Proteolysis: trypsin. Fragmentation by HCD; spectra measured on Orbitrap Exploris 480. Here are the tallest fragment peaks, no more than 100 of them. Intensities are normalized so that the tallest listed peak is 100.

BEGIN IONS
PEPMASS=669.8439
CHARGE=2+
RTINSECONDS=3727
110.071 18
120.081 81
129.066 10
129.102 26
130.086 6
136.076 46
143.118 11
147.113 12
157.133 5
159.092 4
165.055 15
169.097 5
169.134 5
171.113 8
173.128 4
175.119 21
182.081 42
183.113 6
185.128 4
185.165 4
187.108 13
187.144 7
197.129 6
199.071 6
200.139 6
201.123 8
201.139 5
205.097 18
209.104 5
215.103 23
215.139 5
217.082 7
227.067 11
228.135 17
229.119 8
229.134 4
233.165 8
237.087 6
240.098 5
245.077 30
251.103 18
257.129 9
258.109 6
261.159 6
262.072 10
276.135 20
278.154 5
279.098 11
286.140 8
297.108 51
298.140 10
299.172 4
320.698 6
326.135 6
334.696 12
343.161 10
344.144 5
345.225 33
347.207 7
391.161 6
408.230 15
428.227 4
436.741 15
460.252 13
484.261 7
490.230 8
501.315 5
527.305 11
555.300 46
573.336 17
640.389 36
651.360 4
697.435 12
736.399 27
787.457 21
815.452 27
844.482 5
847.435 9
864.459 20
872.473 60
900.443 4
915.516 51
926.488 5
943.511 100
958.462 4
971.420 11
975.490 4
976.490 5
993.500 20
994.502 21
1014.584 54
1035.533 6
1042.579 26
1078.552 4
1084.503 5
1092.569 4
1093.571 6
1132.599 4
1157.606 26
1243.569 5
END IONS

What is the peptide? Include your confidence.
#1 RNVNAIFGAVDY, high, 99%

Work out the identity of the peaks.
120.081 [immonium F], 136.076 [immonium Y], 182.081 [y1], 228.135 [int GAV], 276.135 [int FGA], 279.098 [y2-18], 286.140 [int AVD], 297.108 [y2], 299.172 [int NAI], 334.696 [b6(2+)], 343.161 [int GAVD], 408.230 [b7(2+)], 428.227 [b8-17(2+)], 436.741 [b8(2+)], 484.261 [b4], 527.305 [a5], 555.300 [b5], 651.360 [b6-17], 787.457 [a7], 815.452 [b7], 844.482 [a8], 872.473 [b8], 915.516 [a9], 926.488 [b9-17], 943.511 [b9], 1014.584 [a10], 1042.579 [b10], 1157.606 [b11]

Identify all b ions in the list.
b4, b5, b6, b7, b8, b9, b10 and b11.

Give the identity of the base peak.
m/z 943.511 = b9; the first 9 residues (RNVNAIFGA), charge 1+.

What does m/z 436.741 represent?
The peak at m/z 436.741 is b8(2+): the first 8 residues (RNVNAIFG), charge 2+.

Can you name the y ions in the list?
y1 and y2.